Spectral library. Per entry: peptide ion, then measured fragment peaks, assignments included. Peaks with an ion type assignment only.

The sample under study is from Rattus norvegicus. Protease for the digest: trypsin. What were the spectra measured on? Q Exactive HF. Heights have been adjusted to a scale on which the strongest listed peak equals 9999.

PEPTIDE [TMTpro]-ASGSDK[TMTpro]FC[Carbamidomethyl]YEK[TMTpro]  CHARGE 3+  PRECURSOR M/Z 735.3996
305.214 : 990 [cleaved tag]
376.251 : 1011 [b1]
451.320 : 1357 [y1]
580.362 : 677 [y2]
722.364 : 1728 [b5]
743.426 : 927 [y3]
903.456 : 1229 [y4]
1050.526 : 851 [y5]
1154.667 : 569 [b6]
1301.736 : 598 [b7]
1461.764 : 700 [b8]
1482.827 : 1456 [y6]
1596.841 : 425 [a9]
1624.826 : 424 [b9]
1753.871 : 837 [b10]
1828.939 : 808 [y10]
2204.183 : 9999 [prec]
Conf.: 99%

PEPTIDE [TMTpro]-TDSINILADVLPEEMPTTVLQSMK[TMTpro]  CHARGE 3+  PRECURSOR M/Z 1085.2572
199.108 : 488 [PT internal]
227.102 : 1099 [PE internal]
300.155 : 1182 [LAD internal]
356.145 : 2607 [PEE internal]
399.224 : 469 [LADV internal]
413.240 : 341 [ILAD internal]
451.320 : 1584 [y1]
469.229 : 303 [LPEE internal]
487.185 : 1033 [PEEM internal]
512.307 : 306 [PTTVL internal]
521.289 : 561 [b2]
582.360 : 1158 [y2]
608.321 : 1078 [b3]
669.392 : 2737 [y3]
693.410 : 359 [a4]
703.394 : 574 [b4-H2O]
721.405 : 2702 [b4]
780.425 : 577 [y4-NH3]
797.451 : 2127 [y4]
835.447 : 9853 [b5]
910.534 : 3217 [y5]
920.537 : 758 [a6]
948.532 : 9999 [b6]
1009.603 : 934 [y6]
1061.616 : 4826 [b7]
1110.652 : 637 [y7]
1132.653 : 2363 [b8]
1211.701 : 310 [y8]
1230.654 : 462 [b9-NH3]
1247.680 : 4167 [b9]
1290.736 : 525 [y9-H2O]
1308.751 : 5102 [y9]
1318.754 : 344 [a10]
1346.749 : 2956 [b10]
1439.793 : 861 [y10]
1459.833 : 2744 [b11]
1776.916 : 355 [y13-H2O]
1794.930 : 2500 [y13]
Conf.: 99%

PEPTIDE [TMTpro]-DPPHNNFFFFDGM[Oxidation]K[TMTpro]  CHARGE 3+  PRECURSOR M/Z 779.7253
110.071 : 9999 [imm(H)]
120.081 : 2820 [imm(F)]
305.215 : 2232 [cleaved tag]
420.242 : 7321 [b1]
451.321 : 3888 [y1]
517.295 : 1291 [b2]
591.380 : 1445 [y3-CH4SO]
706.403 : 1962 [y4-CH4SO]
751.408 : 1402 [b4]
865.450 : 1383 [b5]
979.493 : 2737 [b6]
1098.567 : 1834 [a7]
1126.562 : 2425 [b7]
1273.632 : 1768 [b8]
Conf.: 99%

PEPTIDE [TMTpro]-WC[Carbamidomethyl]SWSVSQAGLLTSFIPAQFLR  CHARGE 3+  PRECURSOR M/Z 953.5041
120.081 : 1197 [imm(F)]
159.092 : 1157 [imm(W)]
175.119 : 1089 [y1]
216.098 : 1122 [SQ internal]
297.156 : 864 [PAQ internal]
344.157 : 658 [SQAG internal]
491.294 : 1039 [b1]
651.325 : 1294 [b2]
714.393 : 1052 [y6-NH3]
731.420 : 9999 [y6]
738.357 : 2654 [b3]
844.504 : 3811 [y7]
896.442 : 1271 [a4]
906.426 : 730 [b4-H2O]
924.436 : 3930 [b4]
991.573 : 4274 [y8]
993.457 : 4069 [b5-H2O]
1011.468 : 4702 [b5]
1078.605 : 5356 [y9]
1092.527 : 4917 [b6-H2O]
1110.537 : 4511 [b6]
1179.557 : 1330 [b7-H2O]
1179.653 : 8681 [y10]
1197.569 : 2932 [b7]
1292.738 : 4436 [y11]
1307.616 : 904 [b8-H2O]
1325.628 : 1157 [b8]
1378.651 : 778 [b9-H2O]
1396.665 : 4277 [b9]
1405.823 : 698 [y12]
1435.671 : 1035 [b10-H2O]
1453.686 : 3398 [b10]
1462.844 : 2600 [y13]
1533.881 : 972 [y14]
1566.770 : 759 [b11]
Conf.: 99%

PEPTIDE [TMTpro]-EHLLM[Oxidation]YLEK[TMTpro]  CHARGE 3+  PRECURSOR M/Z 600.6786
110.071 : 1576 [imm(H)]
136.076 : 965 [imm(Y)]
261.127 : 348 [LM[Oxidation] internal]
305.214 : 693 [cleaved tag]
424.190 : 327 [LM[Oxidation]Y internal]
434.257 : 2223 [b1]
451.320 : 2627 [y1]
543.321 : 1557 [a2]
562.352 : 626 [y2-H2O]
571.316 : 9999 [b2]
580.363 : 3484 [y2]
656.406 : 1267 [a3]
684.400 : 5351 [b3]
693.447 : 2284 [y3]
769.489 : 705 [a4]
797.484 : 3037 [b4]
856.510 : 1788 [y4]
880.521 : 1571 [b5-CH4SO]
939.547 : 965 [y5-CH4SO]
944.519 : 3999 [b5]
1003.547 : 321 [y5]
1052.633 : 417 [y6-CH4SO]
1079.588 : 475 [a6]
1107.583 : 376 [b6]
Conf.: 99%